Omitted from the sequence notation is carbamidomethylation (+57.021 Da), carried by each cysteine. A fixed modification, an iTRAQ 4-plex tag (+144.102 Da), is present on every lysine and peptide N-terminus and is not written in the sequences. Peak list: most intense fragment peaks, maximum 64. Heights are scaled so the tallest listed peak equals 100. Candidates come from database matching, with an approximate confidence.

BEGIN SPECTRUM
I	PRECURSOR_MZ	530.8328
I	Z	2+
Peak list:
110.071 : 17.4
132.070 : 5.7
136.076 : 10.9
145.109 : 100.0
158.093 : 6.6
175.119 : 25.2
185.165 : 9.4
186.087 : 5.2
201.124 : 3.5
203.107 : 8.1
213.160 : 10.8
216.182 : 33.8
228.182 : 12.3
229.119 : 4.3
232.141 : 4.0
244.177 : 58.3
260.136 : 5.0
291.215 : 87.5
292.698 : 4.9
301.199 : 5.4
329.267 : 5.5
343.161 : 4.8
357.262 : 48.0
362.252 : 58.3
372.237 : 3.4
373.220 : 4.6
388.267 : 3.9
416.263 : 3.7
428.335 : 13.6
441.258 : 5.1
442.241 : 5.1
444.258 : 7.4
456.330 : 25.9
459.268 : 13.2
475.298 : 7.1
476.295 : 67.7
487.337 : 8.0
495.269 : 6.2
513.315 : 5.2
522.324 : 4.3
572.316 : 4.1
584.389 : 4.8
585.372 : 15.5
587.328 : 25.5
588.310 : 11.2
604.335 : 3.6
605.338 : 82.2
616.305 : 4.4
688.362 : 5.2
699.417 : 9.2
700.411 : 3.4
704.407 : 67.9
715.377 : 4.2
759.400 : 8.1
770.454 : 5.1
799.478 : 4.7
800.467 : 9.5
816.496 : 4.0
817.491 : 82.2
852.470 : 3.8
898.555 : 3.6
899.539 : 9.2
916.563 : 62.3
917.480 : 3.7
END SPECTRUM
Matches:
1) VLVENAK (0.99)
Modified residues: only the fixed ones | Bond coverage: 6 of 6 | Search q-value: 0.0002 | Taxon: Mus musculus | Precursor neutral mass: 1059.651 Da
Labelled peaks: 145.109 tag ion; 158.093 NA-CO internal; 185.165 LV-CO internal; 186.087 NA internal; 201.124 VE-CO internal; 213.160 LV internal; 216.182 a1; 229.119 VE internal; 244.177 b1; 291.215 y1; 329.267 a2; 343.161 VEN internal; 357.262 b2; 362.252 y2; 428.335 a3; 456.330 b3; 459.268 y3-NH3; 476.295 y3; 522.324 precursor-NH3²⁺; 585.372 b4; 587.328 y4-H2O; 588.310 y4-NH3; 605.338 y4; 699.417 b5; 704.407 y5; 770.454 b6; 799.478 y6-H2O; 800.467 y6-NH3; 817.491 y6

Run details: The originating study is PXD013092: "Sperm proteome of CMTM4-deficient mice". Sample: Mus musculus. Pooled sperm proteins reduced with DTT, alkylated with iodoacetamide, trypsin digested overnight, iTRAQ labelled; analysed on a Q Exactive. Sample conditions: material: sperm; itraq mix: Cmtm4 knockout and wild type. The protease here was trypsin. Mass spectrometer: Q Exactive.